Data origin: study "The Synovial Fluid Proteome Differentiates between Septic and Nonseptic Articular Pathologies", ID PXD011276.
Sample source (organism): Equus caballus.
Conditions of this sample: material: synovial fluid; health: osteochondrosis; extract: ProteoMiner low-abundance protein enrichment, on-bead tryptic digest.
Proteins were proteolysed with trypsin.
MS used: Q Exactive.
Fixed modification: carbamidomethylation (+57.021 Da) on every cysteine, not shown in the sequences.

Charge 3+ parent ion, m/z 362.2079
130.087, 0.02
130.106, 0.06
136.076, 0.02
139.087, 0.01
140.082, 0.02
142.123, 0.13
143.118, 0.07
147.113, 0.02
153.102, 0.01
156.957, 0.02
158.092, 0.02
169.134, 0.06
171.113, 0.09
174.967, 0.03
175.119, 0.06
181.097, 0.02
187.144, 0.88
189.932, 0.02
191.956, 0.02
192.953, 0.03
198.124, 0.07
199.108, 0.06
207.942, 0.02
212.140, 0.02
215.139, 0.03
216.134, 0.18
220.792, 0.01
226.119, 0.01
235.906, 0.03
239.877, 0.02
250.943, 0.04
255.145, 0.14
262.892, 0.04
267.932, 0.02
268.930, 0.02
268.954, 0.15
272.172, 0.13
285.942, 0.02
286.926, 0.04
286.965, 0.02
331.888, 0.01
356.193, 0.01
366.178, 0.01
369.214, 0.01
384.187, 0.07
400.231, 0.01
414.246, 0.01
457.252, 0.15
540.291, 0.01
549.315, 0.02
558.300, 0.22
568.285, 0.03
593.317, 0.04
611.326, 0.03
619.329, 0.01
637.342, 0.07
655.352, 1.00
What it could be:
#1 TISKPTGQPR | very strong, 99%
Modifications: none
Formula: C46H81N15O15
Error: -1.6 ppm
Intensity explained: 73%
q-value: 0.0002
Order not shown by the fragments: T1-I2, S3-K4
Peak annotations: [(158.092, "y1-NH3"), (171.113, "int(PT-CO)"), (175.119, "y1"), (181.097, "int(PT-H2O)"), (187.144, "a2"), (198.124, "int(QP-CO)"), (199.108, "int(PT)"), (215.139, "b2"), (216.134, "int(SK)"), (226.119, "int(QP)"), (255.145, "y2-NH3"), (272.172, "y2"), (384.187, "int(PTGQ)"), (400.231, "y3"), (457.252, "y4"), (540.291, "y5-H2O"), (558.300, "y5"), (637.342, "y6-H2O"), (655.352, "y6")]